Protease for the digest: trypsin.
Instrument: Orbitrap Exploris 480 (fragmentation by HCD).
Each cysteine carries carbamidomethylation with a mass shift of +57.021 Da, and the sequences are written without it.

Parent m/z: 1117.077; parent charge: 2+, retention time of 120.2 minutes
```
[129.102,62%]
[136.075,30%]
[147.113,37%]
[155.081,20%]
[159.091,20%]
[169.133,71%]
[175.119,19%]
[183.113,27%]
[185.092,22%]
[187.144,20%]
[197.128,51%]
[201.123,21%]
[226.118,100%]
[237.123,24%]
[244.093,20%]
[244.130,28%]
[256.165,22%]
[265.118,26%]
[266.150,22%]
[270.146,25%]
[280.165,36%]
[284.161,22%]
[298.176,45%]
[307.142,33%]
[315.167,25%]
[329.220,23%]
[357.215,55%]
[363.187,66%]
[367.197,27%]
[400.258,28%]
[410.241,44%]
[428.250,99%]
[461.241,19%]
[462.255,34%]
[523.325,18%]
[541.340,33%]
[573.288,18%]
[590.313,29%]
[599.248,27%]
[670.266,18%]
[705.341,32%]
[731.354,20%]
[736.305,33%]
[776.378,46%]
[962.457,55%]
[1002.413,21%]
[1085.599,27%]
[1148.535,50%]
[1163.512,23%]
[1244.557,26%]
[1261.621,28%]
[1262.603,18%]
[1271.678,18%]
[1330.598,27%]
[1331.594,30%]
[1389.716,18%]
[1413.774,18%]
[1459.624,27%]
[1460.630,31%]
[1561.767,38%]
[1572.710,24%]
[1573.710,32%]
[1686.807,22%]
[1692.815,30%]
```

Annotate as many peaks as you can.
147.113 = y1 +K, 363.187 = y3 +SE, 462.255 = y4 +V, 590.313 = y5 +Q, 705.341 = y6 +D, 776.378 = y7 +A, 962.457 = y8 +W, 1148.535 = y9 +W, 1261.621 = y10 +L, 1389.716 = y11 +K, 1561.767 = y13 +GD, 1692.815 = y14 +M, 244.130 = b3 +ATA, 357.215 = b4 +L, 428.250 = b5 +A, 541.340 = b6 +I, 1085.599 = b11, 1271.678 = b12 +W, 129.102 = y1-H2O, 573.288 = y5-NH3, 155.081 = b2-H2O, 226.118 = b3-H2O, 410.241 = b5-H2O, 523.325 = b6-H2O, 329.220 = a4, 400.258 = a5, 244.093 = internal DQ, 256.165 = internal ALA, 315.167 = internal QVS, 159.091 = immonium W

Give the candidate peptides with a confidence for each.
ATALAIMGDKLWWADQVSEK
Probability: 0.90

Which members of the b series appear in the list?
b3, b4, b5, b6, b11 and b12.